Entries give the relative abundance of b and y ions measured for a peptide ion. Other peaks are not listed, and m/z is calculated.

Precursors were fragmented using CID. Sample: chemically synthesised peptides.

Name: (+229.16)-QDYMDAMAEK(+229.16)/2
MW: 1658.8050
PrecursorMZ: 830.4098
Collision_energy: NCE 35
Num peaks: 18
358.23 8 b_1
376.28 34 y_1
473.26 53 b_2
505.32 17 y_2
576.36 18 y_3
636.32 24 b_3
707.40 15 y_4
767.36 8 b_4
778.43 100 y_5
882.39 91 b_5
893.46 19 y_6
953.42 13 b_6
1024.50 14 y_7
1084.46 11 b_7
1155.50 21 b_8
1187.56 58 y_8
1284.54 31 b_9
1302.59 27 y_9

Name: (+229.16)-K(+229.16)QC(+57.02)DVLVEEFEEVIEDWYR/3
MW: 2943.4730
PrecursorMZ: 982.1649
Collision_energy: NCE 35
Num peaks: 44
338.18 4 y_2
358.25 8 b_2 2+
490.75 15 y_7 2+
495.78 100 b_4 2+
524.26 38 y_3
545.31 46 b_5 2+
555.27 4 y_8 2+
587.43 19 b_1
601.85 65 b_6 2+
619.79 8 y_9 2+
639.29 27 y_4
651.39 50 b_7 2+
693.32 4 y_10 2+
715.49 38 b_2
757.84 8 y_11 2+
768.33 38 y_5
780.43 69 b_9 2+
822.36 15 y_12 2+
853.96 42 b_10 2+
871.90 12 y_13 2+
875.52 12 b_3
881.42 88 y_6
918.48 100 b_11 2+
928.44 23 y_14 2+
983.01 8 b_12 2+
990.54 19 b_4
1032.54 42 b_13 2+
1035.49 4 y_16 2+
1089.08 31 b_14 2+
1089.61 19 b_5
1109.53 31 y_8
1153.60 27 b_15 2+
1179.53 8 y_18 2+
1202.70 19 b_6
1211.12 23 b_16 2+
1238.57 31 y_9
1301.77 12 b_7
1304.16 12 b_17 2+
1385.64 38 y_10
1430.81 8 b_8
1514.68 15 y_11
1559.85 4 b_9
1643.72 15 y_12
1742.79 8 y_13

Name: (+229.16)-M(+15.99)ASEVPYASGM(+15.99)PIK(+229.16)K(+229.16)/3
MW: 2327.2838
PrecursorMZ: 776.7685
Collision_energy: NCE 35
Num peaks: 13
376.28 2 y_1
472.34 7 y_4 2+
574.37 1 y_6 2+
617.88 2 y_7 2+
664.32 2 b_4
734.93 100 y_9 2+
763.39 6 b_5
783.46 2 y_10 2+
832.99 3 y_11 2+
943.67 5 y_4
977.01 3 b_14 2+
1023.50 2 b_7
1094.54 1 b_8

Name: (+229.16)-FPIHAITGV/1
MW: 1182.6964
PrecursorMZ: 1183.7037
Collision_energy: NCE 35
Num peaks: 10
377.24 8 b_1
474.29 4 b_2
587.38 25 b_3
597.34 7 y_6
724.43 50 b_4
795.47 89 b_5
807.47 41 y_8
908.56 100 b_6
1009.60 34 b_7
1066.62 27 b_8

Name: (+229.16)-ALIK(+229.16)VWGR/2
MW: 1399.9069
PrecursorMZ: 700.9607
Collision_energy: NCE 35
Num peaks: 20
232.14 7 y_2
301.21 59 b_1
414.29 90 b_2
418.22 34 y_3
437.78 3 y_5 2+
442.82 31 b_4 2+
492.35 66 b_5 2+
494.32 17 y_6 2+
517.29 45 y_4
527.38 59 b_3
550.86 48 y_7 2+
585.39 72 b_6 2+
613.90 90 b_7 2+
874.55 69 y_5
884.63 59 b_4
983.70 41 b_5
987.63 69 y_6
1100.71 69 y_7
1169.78 24 b_6
1226.80 100 b_7

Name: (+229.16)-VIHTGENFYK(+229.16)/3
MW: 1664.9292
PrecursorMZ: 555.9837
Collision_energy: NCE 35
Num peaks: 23
290.19 8 b_3 2+
329.24 7 b_1
340.72 15 b_4 2+
369.23 10 b_5 2+
376.28 42 y_1
433.75 31 b_6 2+
442.32 17 b_2
490.77 76 b_7 2+
539.34 93 y_2
544.28 100 y_7 2+
564.31 39 b_8 2+
579.38 42 b_3
645.84 18 b_9 2+
669.36 1 y_9 2+
680.43 5 b_4
686.41 31 y_3
737.45 2 b_5
800.45 22 y_4
866.49 5 b_6
929.49 4 y_5
980.54 1 b_7
986.51 5 y_6
1087.56 1 y_7

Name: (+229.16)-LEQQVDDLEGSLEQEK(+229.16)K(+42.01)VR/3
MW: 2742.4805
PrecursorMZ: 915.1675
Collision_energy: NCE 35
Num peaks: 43
343.25 9 b_1
401.28 13 y_4 2+
444.29 7 y_3
465.80 2 y_5 2+
472.30 17 b_2
529.83 18 y_6 2+
594.35 4 y_7 2+
600.36 13 b_3
650.89 5 y_8 2+
694.41 7 y_9 2+
722.92 32 y_10 2+
728.41 23 b_4
787.44 8 y_11 2+
801.55 9 y_4
827.48 16 b_5
843.98 100 y_12 2+
901.50 26 y_13 2+
930.59 6 y_5
942.51 38 b_6
959.01 7 y_14 2+
1008.54 13 y_15 2+
1057.54 59 b_7
1058.65 38 y_6
1072.57 5 y_16 2+
1136.60 11 y_17 2+
1150.60 10 b_16 2+
1170.62 13 b_8
1187.69 10 y_7
1201.12 20 y_18 2+
1235.66 13 b_17 2+
1285.19 23 b_18 2+
1299.66 18 b_9
1300.78 16 y_8
1356.68 3 b_10
1387.81 2 y_9
1443.72 3 b_11
1444.83 10 y_10
1556.80 2 b_12
1573.87 3 y_11
1685.84 4 b_13
1686.96 6 y_12
1801.99 1 y_13
1942.94 2 b_15

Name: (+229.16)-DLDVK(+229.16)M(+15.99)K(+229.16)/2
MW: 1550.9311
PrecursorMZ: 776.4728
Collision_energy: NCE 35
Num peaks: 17
345.20 13 b_1
376.28 7 y_1
458.28 38 b_2
490.32 40 y_4 2+
515.32 5 b_5 2+
523.31 7 y_2
547.84 8 y_5 2+
573.31 56 b_3
588.84 4 b_6 2+
604.38 100 y_6 2+
672.38 10 b_4
880.57 5 y_3
979.64 33 y_4
1029.63 11 b_5
1094.66 6 y_5
1176.67 3 b_6
1207.75 7 y_6